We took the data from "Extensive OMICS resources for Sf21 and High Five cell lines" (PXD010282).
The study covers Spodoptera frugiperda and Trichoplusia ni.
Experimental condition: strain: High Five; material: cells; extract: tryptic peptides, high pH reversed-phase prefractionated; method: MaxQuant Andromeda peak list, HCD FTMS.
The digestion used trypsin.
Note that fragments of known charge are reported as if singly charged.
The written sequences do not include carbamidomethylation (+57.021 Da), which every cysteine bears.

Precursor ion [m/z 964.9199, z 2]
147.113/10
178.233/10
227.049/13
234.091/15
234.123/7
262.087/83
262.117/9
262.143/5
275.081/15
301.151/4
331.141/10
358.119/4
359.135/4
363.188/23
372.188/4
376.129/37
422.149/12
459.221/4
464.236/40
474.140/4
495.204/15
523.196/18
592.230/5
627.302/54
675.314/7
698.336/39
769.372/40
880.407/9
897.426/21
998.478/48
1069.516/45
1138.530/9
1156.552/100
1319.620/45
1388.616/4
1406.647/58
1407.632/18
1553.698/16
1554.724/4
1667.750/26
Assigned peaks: 147.113 y1 +K | 262.143 y2 +D | 363.188 y3 +T | 464.236 y4 +T | 627.302 y5 +Y | 698.336 y6 +A | 769.372 y7 +A | 897.426 y8 +Q | 998.478 y9 +T | 1069.516 y10 +A | 1156.552 y11 +S | 1319.620 y12 +Y | 1406.647 y13 +S | 1553.698 y14 +F | 1667.750 y15 +N | 262.087 b2 +TC | 376.129 b3 +N | 523.196 b4 +F | 880.407 y8-NH3 | 1138.530 y11-H2O | 1388.616 y13-H2O | 358.119 b3-H2O | 234.091 a2 | 495.204 a4 | 234.123 internal NF-CO | 262.117 internal NF | 275.081 internal CN | 301.151 internal ATQ | 372.188 internal ATQA | 422.149 internal CNF
Top candidate: TCNFSYSATQAAYTTDK
Confidence: secure
Other contenders: none close
Mods: only the fixed ones; Calculated monoisotopic mass: 1927.8258 Da; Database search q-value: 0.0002; Species: Trichoplusia ni; Precursor neutral mass: 1927.825 Da; Order not shown by the fragments: T1-C2